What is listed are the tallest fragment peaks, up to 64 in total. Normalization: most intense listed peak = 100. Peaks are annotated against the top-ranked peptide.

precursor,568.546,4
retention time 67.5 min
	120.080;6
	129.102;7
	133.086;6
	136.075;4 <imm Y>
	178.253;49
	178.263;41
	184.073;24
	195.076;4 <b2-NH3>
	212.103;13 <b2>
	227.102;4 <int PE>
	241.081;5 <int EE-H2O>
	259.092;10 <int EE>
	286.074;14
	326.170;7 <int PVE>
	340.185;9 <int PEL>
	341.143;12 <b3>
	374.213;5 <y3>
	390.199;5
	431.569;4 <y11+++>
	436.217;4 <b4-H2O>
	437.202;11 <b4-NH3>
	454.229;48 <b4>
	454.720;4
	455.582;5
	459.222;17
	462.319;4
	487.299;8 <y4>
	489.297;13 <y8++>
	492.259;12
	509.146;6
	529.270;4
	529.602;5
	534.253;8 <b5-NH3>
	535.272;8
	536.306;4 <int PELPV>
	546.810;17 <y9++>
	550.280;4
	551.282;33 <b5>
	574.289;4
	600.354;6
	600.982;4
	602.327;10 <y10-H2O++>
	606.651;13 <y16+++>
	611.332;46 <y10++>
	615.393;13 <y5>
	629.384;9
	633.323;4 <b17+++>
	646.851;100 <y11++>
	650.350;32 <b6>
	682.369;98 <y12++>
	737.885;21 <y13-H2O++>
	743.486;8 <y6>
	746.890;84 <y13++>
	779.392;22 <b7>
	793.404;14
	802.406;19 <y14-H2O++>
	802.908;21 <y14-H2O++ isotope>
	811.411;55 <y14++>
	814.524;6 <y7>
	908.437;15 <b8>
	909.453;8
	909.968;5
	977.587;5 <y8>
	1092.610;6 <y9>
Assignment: NPELPVEEAAEDYAKKLRQA
How sure: 0.98
Modified residues: none; Molecular formula: C99H159N27O34; Theoretical neutral mass: 2270.1543 Da; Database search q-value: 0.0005; Taxon: Homo sapiens; Residues the ladder does not order: N1-P2, R18-A20

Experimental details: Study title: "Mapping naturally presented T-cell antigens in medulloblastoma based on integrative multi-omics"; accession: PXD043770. Material from Homo sapiens was analysed. Recorded for this sample: material: brain tumor tissue; clinical group: medulloblastoma; extract: HLA class II immunoprecipitation (Tü39 and L243). Proteolytic digestion was not part of the sample preparation. The instrument in this experiment was Orbitrap Fusion Lumos; ions were fragmented by HCD.